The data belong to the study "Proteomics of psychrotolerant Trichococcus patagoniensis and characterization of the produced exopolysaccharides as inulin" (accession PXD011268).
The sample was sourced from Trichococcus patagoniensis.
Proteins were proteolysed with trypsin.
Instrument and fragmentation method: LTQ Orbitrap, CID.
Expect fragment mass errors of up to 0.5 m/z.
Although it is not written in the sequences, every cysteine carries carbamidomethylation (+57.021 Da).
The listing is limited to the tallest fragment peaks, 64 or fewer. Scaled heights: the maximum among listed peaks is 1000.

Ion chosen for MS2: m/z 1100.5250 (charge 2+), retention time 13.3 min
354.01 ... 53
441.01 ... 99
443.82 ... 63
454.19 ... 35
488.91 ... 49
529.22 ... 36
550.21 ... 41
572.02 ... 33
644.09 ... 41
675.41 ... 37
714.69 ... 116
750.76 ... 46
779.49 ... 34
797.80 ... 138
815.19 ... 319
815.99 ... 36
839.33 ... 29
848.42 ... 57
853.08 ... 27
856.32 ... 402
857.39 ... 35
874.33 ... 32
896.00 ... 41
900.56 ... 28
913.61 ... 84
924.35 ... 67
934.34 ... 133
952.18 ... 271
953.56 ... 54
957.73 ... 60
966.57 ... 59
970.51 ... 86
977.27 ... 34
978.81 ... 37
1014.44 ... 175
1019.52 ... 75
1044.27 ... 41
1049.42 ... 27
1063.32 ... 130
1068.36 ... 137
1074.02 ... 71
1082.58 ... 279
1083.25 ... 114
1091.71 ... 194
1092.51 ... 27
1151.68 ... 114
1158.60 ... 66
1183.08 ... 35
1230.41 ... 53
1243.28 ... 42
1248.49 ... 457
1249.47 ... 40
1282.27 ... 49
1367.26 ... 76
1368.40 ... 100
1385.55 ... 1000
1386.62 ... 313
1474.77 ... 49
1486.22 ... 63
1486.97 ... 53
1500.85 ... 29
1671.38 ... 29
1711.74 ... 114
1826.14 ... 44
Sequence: GSVMNPNDHPHGGGEGKSPIGR
Confidence: very high
Chemical formula: C90H142N32O31S | Precursor error: +5.2 ppm | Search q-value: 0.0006 | Observed mass: 2199.035 Da | Order taken from the database: G1-V3, P6-N7, G14-K17, S18-R22
Ion assignments:
| m/z | ion |
|---|---|
| 1385.55 | y14 |
| 1248.49 | y13 |
| 856.32 | y17^2 |
| 815.19 | b8 |
| 1386.62 | y14 M+1 |
| 952.18 | b9 |
| 1091.71 | p-H2O^2 |
| 1014.44 | y11 |
| 934.34 | b9-H2O |
| 1711.74 | y17 |
| 1151.68 | y12 |
| 913.61 | y18^2 |
| 924.35 | a9 |
| 1230.41 | y13-H2O |
| 488.91 | b5 |
| 750.76 | y15^2 |
| 1243.28 | b12 |
| 1249.47 | y13 M+1 |
| 978.81 | y19^2 |
| 815.99 | b8 M+1 |
| 529.22 | y5 |
| 900.56 | y9 |
| 1049.42 | b10 |